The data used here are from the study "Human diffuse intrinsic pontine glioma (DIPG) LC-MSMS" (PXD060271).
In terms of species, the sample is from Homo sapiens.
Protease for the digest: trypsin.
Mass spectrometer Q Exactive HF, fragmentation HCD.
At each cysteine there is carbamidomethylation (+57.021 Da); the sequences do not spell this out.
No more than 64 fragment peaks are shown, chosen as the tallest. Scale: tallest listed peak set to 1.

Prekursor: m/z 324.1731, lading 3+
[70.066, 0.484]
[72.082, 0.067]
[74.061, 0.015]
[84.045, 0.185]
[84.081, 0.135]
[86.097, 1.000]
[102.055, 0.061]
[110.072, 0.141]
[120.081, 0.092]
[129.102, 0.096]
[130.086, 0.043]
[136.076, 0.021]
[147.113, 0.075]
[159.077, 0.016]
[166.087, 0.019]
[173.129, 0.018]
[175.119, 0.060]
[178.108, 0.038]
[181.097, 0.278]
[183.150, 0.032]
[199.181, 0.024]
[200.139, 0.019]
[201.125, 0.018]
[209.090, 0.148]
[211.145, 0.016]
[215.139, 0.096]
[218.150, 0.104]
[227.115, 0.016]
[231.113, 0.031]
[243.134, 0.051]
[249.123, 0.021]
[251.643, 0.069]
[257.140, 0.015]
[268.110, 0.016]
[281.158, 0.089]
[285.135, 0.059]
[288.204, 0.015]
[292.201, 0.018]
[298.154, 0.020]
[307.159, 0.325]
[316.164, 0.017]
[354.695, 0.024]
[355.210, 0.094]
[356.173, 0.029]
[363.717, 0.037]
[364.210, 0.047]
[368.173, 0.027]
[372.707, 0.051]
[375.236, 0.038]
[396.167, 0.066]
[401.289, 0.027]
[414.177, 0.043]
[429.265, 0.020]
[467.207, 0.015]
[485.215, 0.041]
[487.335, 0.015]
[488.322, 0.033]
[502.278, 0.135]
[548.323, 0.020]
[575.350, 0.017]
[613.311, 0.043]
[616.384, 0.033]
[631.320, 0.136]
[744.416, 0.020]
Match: EPLEFHAK, almost certain
Mods: none; Molecular formula: C45H67N11O13; Calculated mass: 969.4920 Da; Backbone bonds with an ion: 7 of 7; Protein match: CCAAT/enhancer-binding protein zeta (CEBPZ, Q03701); Residues whose order the peaks leave open: none
Identified fragments:
[70.066, 0.484] imm(P)
[72.082, 0.067] unknown
[74.061, 0.015] y1++
[84.045, 0.185] imm(E-H2O)
[84.081, 0.135] imm(K-NH3)
[86.097, 1.000] imm(L/I)
[102.055, 0.061] a1
[110.072, 0.141] imm(H)
[120.081, 0.092] imm(F)
[129.102, 0.096] y1-H2O
[130.086, 0.043] y1-NH3
[136.076, 0.021] unknown
[147.113, 0.075] y1
[159.077, 0.016] unknown
[166.087, 0.019] unknown
[173.129, 0.018] unknown
[175.119, 0.060] unknown
[178.108, 0.038] y3++
[181.097, 0.278] unknown
[183.150, 0.032] PL-CO internal
[199.181, 0.024] unknown
[200.139, 0.019] y2-H2O
[201.125, 0.018] y2-NH3
[209.090, 0.148] b2-H2O
[211.145, 0.016] PL internal
[215.139, 0.096] LE-CO internal
[218.150, 0.104] y2
[227.115, 0.016] unknown
[231.113, 0.031] unknown
[243.134, 0.051] LE internal
[249.123, 0.021] unknown
[251.643, 0.069] y4++
[257.140, 0.015] FH-CO internal
[268.110, 0.016] unknown
[281.158, 0.089] y7+++
[285.135, 0.059] FH internal
[288.204, 0.015] unknown
[292.201, 0.018] unknown
[298.154, 0.020] unknown
[307.159, 0.325] y5-H2O++
[316.164, 0.017] y5++
[354.695, 0.024] unknown
[355.210, 0.094] y3
[356.173, 0.029] FHA internal
[363.717, 0.037] unknown
[364.210, 0.047] unknown
[368.173, 0.027] unknown
[372.707, 0.051] y6++
[375.236, 0.038] unknown
[396.167, 0.066] EFH-H2O internal
[401.289, 0.027] unknown
[414.177, 0.043] EFH internal
[429.265, 0.020] unknown
[467.207, 0.015] unknown
[485.215, 0.041] EFHA internal
[487.335, 0.015] unknown
[488.322, 0.033] unknown
[502.278, 0.135] y4
[548.323, 0.020] unknown
[575.350, 0.017] unknown
[613.311, 0.043] y5-H2O
[616.384, 0.033] unknown
[631.320, 0.136] y5
[744.416, 0.020] unknown